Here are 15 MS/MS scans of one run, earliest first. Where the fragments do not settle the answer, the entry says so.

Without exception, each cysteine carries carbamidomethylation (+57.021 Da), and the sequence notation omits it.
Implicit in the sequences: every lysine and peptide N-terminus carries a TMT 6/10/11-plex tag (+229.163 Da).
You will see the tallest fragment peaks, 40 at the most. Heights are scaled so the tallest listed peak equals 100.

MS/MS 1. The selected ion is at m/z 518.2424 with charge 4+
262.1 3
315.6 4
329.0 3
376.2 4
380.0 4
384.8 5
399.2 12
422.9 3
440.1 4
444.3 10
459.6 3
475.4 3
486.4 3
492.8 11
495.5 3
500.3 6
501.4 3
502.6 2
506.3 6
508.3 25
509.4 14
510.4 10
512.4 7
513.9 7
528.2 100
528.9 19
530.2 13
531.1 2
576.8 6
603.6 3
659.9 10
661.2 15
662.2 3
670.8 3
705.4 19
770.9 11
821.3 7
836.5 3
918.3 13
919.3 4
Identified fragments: 262.1 (y_2), 399.2 (y_3), 444.3 (b_6++), 492.8 (b_7++), 508.3 (y_8++), 528.2 (b_8++), 530.2 (y_4), 531.1 (y_4 isotope), 576.8 (b_9++), 661.2 (y_5), 662.2 (y_5 isotope), 705.4 (b_11++), 770.9 (b_12++), 821.3 (y_6), 836.5 (b_13++), 918.3 (y_7), 919.3 (y_7 isotope)
What it could be:
1) ERDEAGPAPPCMMHSR (confident, 99%)
Organism: Homo sapiens

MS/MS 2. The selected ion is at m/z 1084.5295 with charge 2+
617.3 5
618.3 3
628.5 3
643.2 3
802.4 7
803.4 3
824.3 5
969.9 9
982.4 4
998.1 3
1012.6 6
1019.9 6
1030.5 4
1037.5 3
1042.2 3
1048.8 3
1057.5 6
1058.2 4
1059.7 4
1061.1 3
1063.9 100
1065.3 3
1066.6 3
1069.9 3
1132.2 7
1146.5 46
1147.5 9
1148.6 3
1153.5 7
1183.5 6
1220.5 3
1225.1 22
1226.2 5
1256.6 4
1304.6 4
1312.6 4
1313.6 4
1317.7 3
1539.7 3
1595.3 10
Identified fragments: no ion series assigned
What it could be: unknown

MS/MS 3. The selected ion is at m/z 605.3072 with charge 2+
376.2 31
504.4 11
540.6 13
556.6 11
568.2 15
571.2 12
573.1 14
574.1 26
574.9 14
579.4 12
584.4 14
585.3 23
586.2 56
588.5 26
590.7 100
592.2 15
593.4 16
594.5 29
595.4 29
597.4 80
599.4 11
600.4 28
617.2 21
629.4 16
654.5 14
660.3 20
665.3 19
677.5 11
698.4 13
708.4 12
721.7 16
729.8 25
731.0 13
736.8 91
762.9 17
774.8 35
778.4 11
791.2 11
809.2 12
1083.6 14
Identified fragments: no ion series assigned
What it could be: no confident match

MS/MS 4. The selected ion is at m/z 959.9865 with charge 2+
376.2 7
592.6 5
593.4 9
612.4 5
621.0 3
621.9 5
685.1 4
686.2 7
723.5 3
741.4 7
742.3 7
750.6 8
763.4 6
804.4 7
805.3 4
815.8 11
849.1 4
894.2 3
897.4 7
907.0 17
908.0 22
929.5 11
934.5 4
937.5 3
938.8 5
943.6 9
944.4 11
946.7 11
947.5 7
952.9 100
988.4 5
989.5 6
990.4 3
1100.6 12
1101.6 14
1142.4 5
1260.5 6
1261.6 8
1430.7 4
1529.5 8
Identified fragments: no ion series assigned
What it could be: unidentified

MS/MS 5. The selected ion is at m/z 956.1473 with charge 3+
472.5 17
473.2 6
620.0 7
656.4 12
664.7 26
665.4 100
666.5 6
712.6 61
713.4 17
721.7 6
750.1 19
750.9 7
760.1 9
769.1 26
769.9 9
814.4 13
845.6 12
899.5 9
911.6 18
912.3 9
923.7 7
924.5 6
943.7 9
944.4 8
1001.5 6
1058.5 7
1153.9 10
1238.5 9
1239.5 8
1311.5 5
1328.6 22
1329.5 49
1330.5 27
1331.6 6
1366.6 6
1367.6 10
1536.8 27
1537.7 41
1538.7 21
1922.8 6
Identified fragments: no ion series assigned
What it could be: none found

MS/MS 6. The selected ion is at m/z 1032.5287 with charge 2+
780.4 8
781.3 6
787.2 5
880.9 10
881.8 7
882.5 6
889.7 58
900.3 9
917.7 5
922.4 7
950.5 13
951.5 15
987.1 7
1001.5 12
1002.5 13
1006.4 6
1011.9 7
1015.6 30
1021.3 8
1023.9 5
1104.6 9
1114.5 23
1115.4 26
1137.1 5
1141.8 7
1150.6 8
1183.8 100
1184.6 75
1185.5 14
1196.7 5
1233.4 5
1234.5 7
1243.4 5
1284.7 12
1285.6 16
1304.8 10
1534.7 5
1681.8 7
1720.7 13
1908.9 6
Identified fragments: no ion series assigned
What it could be: none found

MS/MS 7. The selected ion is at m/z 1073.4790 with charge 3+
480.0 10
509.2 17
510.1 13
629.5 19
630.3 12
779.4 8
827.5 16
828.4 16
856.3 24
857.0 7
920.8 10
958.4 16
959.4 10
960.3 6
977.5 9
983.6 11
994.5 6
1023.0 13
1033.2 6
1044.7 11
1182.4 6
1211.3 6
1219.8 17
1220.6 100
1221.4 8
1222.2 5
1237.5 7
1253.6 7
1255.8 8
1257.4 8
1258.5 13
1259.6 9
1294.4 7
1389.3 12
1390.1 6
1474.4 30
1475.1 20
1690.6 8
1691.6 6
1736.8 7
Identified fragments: no ion series assigned
What it could be: no reliable match

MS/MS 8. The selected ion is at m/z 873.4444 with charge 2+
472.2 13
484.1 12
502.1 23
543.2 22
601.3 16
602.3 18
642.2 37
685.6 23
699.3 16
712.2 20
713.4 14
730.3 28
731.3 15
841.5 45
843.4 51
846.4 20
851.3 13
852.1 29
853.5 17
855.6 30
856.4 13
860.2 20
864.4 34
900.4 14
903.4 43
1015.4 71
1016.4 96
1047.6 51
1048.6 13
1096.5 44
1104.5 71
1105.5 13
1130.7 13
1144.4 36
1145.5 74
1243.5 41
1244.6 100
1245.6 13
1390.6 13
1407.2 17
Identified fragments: no ion series assigned
What it could be: unassigned

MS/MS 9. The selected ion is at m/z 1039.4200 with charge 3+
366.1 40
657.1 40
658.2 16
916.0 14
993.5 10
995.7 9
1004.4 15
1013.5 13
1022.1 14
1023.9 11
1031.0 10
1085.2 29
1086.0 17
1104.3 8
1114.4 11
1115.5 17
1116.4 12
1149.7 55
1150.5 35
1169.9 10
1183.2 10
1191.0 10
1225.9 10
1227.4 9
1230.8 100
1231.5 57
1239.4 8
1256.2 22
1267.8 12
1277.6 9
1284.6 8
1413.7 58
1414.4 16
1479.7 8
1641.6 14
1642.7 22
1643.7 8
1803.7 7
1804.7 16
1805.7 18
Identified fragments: no ion series assigned
What it could be: unknown

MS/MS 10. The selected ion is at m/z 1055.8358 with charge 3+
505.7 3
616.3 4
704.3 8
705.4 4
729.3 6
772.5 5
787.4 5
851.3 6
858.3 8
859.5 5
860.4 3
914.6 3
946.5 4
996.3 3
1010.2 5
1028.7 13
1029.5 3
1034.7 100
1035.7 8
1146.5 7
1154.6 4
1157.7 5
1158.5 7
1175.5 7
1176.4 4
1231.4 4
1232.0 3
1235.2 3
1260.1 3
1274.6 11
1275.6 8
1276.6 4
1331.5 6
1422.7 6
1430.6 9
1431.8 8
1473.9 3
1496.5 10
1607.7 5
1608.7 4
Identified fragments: 616.3 (b_3), 704.3 (y_6), 705.4 (y_6 isotope), 729.3 (b_4), 851.3 (y_7), 858.3 (b_5), 859.5 (b_5 isotope), 1029.5 (b_7-NH3), 1146.5 (y_10), 1154.6 (y_22++), 1175.5 (b_8), 1176.4 (b_8 isotope), 1232.0 (b_21++), 1260.1 (b_22++), 1274.6 (b_9), 1331.5 (b_10), 1430.6 (b_11), 1496.5 (b_26++), 1607.7 (y_15), 1608.7 (y_15 isotope)
What it could be:
1) QEELESTEVGVQGGAFEGTHM[+15.9949]GPFVER (confident, 99%)
Organism: Homo sapiens

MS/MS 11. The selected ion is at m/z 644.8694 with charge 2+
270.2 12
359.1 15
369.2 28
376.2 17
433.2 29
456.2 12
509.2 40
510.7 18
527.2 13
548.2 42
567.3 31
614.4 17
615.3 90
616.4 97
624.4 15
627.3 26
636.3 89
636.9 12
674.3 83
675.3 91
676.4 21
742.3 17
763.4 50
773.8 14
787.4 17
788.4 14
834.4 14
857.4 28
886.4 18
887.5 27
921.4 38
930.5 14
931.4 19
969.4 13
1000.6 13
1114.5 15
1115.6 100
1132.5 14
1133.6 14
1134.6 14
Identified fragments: 359.1 (b_1), 615.3 (y_5), 674.3 (b_4), 787.4 (b_5), 886.4 (b_6), 930.5 (y_8), 1114.5 (b_8)
What it could be:
1) ESIDLVLDR (likely, 65%)

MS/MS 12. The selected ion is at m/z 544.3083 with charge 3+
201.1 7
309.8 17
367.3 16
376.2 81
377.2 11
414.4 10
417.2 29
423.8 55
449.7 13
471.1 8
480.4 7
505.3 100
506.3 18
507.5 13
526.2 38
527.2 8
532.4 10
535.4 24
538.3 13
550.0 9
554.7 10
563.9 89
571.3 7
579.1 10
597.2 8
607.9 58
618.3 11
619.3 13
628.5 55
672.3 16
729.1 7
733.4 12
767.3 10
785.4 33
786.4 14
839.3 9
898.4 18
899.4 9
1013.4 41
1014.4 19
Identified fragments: 309.8 (b_3++), 367.3 (b_4++), 376.2 (y_1), 377.2 (y_1 isotope), 449.7 (y_5++), 505.3 (b_2), 506.3 (b_2 isotope), 538.3 (prec-H2O+++), 554.7 (y_7-H2O++), 563.9 (y_7++), 571.3 (b_7++), 618.3 (b_3), 619.3 (b_8-H2O++), 628.5 (b_8++), 733.4 (b_4), 898.4 (y_5), 899.4 (y_5 isotope), 1013.4 (y_6), 1014.4 (y_6 isotope)
What it could be:
1) QFLDDHRNK (possible, 50%)

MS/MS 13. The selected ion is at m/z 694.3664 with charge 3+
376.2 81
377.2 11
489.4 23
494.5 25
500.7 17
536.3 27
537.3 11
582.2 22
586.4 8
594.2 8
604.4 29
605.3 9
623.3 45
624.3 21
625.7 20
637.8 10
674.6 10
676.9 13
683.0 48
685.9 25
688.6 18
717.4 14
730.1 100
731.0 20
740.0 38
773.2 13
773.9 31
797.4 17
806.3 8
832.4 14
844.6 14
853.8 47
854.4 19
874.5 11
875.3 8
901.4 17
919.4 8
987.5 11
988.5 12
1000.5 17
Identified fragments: 376.2 (y_1), 377.2 (y_1 isotope), 494.5 (b_7++), 536.3 (y_2), 537.3 (y_2 isotope), 604.4 (y_9++), 623.3 (y_3), 624.3 (y_3 isotope), 637.8 (b_10++), 688.6 (prec-H2O+++), 730.1 (b_12++), 844.6 (b_14-H2O++), 853.8 (b_14++), 874.5 (b_6), 987.5 (b_7)
What it could be:
1) EDVSTLIGDDLASCK (probable, 90%)
Organism: Homo sapiens

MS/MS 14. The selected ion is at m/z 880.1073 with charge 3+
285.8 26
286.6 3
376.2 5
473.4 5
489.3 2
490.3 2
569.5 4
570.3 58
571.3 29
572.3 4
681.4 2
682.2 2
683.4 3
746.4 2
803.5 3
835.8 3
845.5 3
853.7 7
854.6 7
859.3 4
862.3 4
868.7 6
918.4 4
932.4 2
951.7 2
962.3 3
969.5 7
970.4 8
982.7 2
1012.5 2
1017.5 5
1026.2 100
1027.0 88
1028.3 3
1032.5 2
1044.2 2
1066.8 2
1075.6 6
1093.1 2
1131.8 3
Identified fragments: no ion series assigned
What it could be: not identified

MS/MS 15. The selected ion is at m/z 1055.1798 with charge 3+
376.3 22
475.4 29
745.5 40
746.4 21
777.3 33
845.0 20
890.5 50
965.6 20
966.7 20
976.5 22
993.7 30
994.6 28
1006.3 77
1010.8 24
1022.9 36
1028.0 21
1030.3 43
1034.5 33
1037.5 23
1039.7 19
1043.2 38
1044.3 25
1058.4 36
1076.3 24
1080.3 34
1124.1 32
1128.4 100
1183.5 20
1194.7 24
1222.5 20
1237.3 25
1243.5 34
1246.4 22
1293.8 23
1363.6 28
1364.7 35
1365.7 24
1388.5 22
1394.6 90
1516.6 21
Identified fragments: 376.3 (y_1), 777.3 (y_5), 890.5 (y_6), 993.7 (b_16++), 1030.3 (b_7), 1076.3 (y_8), 1128.4 (b_19-H2O++), 1246.4 (b_9), 1293.8 (b_22++), 1388.5 (b_11), 1394.6 (b_24++), 1516.6 (b_12)
What it could be:
1) CSSYSESSEAAQLEEVTSVLEANSK (probable, 90%)
Organism: Homo sapiens

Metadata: The specimen is from Homo sapiens. Digested with trypsin. Acquisition details: instrument Orbitrap Fusion, fragmentation CID. Low-resolution MS/MS; allow 0.5 m/z on fragment masses.